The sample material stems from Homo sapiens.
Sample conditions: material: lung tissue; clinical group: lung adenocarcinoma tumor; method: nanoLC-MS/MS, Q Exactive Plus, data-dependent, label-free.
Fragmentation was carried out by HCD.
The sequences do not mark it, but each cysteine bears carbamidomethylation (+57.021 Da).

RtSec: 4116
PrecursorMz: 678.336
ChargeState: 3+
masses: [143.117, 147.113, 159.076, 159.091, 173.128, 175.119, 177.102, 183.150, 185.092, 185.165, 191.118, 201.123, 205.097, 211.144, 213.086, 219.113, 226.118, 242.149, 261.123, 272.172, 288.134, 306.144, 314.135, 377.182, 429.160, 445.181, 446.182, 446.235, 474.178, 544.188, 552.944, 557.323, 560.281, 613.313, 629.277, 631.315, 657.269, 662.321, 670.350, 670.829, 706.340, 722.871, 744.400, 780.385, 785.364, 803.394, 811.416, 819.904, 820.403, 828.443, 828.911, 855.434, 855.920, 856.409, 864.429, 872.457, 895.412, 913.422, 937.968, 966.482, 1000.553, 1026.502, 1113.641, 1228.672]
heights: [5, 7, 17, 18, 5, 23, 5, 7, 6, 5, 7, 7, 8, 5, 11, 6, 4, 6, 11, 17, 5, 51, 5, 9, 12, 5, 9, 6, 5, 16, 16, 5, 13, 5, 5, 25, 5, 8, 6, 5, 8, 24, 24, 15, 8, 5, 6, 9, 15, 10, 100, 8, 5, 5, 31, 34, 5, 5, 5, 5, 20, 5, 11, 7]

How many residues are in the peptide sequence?
19 residues long.

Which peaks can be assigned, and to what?
175.12 is y1 +R | 446.24 is y4 +GVD | 560.28 is y5 +N | 631.32 is y6 +A | 744.40 is y7 +L | 872.46 is y8 +Q | 1000.55 is y9 +K | 1113.64 is y10 +L | 557.32 is y10++ | 1228.67 is y11 +D | 722.87 is y13++ +TD | 780.39 is y14++ +D | 828.91 is y15++ +P | 864.43 is y16++ +A | 937.97 is y17++ +F | 966.48 is y18++ +G | 159.08 is b2 +TG | 306.14 is b3 +F | 377.18 is b4 +A | 855.43 is y8-NH3 | 819.90 is y15-H2O++ | 820.40 is y15-NH3++ | 855.92 is y16-NH3++ | 288.13 is b3-H2O | 177.10 is internal GF-CO | 185.09 is internal PD-CO | 191.12 is internal FA-CO | 205.10 is internal GF | 213.09 is internal PD | 219.11 is internal FA | 242.15 is internal QL | 314.14 is internal PDT | 429.16 is internal PDTD | 544.19 is internal PDTDD | 657.27 is internal PDTDDL

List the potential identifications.
- TGFAPDTDDLKQLANGVDR, high